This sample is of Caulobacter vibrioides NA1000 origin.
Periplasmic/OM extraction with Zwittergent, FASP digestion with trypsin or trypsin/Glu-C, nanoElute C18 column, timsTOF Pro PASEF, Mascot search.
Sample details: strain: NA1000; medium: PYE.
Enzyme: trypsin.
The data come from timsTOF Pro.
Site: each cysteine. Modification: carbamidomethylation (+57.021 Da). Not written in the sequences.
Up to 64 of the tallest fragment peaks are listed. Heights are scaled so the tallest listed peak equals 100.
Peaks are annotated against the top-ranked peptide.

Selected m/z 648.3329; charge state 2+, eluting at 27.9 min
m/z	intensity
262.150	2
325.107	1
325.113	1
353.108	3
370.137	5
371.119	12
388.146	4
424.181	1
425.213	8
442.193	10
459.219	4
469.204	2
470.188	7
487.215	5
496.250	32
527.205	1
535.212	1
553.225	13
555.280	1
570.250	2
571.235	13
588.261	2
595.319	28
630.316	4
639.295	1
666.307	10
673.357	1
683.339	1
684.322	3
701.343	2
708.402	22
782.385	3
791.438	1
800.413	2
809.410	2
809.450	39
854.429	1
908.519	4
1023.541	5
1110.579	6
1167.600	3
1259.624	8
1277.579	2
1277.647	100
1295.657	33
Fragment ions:
- y2 +SR, 262.15
- y3 +Y, 425.21
- y4 +A, 496.25
- y5 +V, 595.32
- y6 +L, 708.40
- y7 +T, 809.45
- y8 +V, 908.52
- y9 +D, 1023.54
- y10 +S, 1110.58
- y11 +G, 1167.60
- b4, 388.15
- b5 +V, 487.22
- b6 +T, 588.26
- b7 +L, 701.34
- b8 +V, 800.41
- y7-18, 791.44
- b4-18, 370.14
- b4-17, 371.12
- b5-18, 469.20
- b5-17, 470.19
- b6-18, 570.25
- b6-17, 571.24
- b7-18, 683.34
- b7-17, 684.32
- b9-17, 854.43
- a5, 459.22
- parent, 1295.66
ID: QGSDVTLVAYSR
ID confidence: 99%
Lower-ranked matches: none
Modifications: none | Bond coverage: 10 of 11 | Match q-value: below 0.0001 | From protein: Pyruvate dehydrogenase E1 component subunit beta (CCNA_01800, A0A0H3C950) | Location: 325-336 | Measured neutral mass: 1294.651 Da | Order not fixed by the main ion series: S11-R12